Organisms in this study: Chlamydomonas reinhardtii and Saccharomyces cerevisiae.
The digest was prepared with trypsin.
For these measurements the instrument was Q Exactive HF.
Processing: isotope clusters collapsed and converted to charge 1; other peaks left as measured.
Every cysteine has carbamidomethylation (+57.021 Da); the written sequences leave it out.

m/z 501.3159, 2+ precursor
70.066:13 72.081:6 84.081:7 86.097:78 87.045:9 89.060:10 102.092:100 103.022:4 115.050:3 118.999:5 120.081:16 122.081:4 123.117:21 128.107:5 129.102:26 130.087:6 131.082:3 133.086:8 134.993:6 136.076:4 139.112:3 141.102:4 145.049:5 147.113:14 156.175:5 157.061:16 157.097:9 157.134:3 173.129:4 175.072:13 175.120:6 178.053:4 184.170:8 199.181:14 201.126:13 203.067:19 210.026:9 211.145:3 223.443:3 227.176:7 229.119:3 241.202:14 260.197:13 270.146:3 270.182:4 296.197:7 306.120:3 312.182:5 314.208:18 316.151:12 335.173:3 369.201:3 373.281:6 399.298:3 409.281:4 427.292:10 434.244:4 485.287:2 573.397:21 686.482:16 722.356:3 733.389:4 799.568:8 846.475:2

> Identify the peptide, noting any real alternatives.
SDLLSILIK
Confidence in the match: 0.99

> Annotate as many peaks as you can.
mz,ion
84.081,imm K-17
86.097,imm L/I
129.102,y1-18
130.087,y1-17
147.113,y1
175.072,a2
203.067,b2
260.197,y2
296.197,int LLS-18
314.208,int LLS
316.151,b3
373.281,y3
427.292,int LLSI
573.397,y5
686.482,y6
799.568,y7

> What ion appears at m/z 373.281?
The ion observed at m/z 373.281 is y3. It represents the last 3 residues (LIK), charge 1+.